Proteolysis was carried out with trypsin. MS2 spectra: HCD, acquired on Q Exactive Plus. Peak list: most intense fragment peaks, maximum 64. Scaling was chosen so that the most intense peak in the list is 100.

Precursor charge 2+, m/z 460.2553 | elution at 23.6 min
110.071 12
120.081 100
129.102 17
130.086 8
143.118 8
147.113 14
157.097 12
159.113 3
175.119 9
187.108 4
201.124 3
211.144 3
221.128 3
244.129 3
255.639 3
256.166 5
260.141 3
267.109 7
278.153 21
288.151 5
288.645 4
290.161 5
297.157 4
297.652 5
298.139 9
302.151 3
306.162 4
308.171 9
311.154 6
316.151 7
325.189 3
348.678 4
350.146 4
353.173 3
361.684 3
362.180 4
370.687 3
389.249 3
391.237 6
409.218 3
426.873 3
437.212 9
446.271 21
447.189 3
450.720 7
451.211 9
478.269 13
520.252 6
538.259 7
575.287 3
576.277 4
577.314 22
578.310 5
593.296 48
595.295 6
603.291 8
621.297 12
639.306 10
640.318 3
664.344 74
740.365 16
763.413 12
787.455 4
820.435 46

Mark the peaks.
175.119 is y1 +R; 389.249 is y3 +LT; 446.271 is y4 +G; 577.314 is y5 +M; 664.344 is y6 +S; 763.413 is y7 +V; 820.435 is y8 +G; 157.097 is b2 +VG; 256.166 is b3 +V; 325.189 is b4-H2O; 129.102 is a2; 244.129 is internal GVS; 302.151 is internal MGL

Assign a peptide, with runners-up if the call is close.
VGVSMGLTR
Estimated confidence: almost certain, 99%

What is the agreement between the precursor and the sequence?
Calc. m/z 460.2551, error +0.4 ppm.